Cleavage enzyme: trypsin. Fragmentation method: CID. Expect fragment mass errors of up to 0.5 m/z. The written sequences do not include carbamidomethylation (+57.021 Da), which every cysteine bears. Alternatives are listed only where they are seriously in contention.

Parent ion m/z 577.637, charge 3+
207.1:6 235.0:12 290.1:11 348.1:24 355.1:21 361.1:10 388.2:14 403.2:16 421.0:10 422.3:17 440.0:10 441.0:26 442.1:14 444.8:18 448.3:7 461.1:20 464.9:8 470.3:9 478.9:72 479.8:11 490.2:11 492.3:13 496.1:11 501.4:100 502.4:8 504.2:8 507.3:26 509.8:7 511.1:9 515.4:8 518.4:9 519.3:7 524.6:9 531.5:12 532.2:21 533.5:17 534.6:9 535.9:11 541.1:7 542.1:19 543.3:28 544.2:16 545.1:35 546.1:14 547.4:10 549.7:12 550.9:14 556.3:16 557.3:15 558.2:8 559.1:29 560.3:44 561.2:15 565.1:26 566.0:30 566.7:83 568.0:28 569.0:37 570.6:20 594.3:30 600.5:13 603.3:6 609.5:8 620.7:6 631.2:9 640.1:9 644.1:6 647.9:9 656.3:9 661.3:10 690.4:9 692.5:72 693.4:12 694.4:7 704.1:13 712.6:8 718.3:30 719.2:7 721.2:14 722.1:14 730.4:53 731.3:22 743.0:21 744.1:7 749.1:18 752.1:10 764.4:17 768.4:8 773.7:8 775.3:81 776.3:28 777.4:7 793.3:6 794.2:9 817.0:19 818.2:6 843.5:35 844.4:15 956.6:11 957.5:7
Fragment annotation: 207.1 [a2], 235.0 [b2], 290.1 [y2], 348.1 [b3], 403.2 [y3], 422.3 [b8^2], 444.8 [y8^2], 478.9 [b9^2], 501.4 [y9^2], 507.3 [b10^2], 532.2 [y4], 535.9 [b11^2], 566.0 [y10^2], 594.3 [y11^2], 600.5 [b12^2], 644.1 [y12^2], 661.3 [y5], 692.5 [y13^2], 718.3 [y6], 719.2 [y6+i], 730.4 [b7], 731.3 [b7+i], 749.1 [y14^2], 775.3 [y7], 776.3 [y7+i], 843.5 [b8], 844.4 [b8+i], 956.6 [b9], 957.5 [b9+i]
Best match: AYLPVGELLGGEEIDR [near certain]
Mods: none | Explained intensity: 44% | Cleavages seen: 13 of 15 | Order not fixed by the main ion series: A1-Y2, D15-R16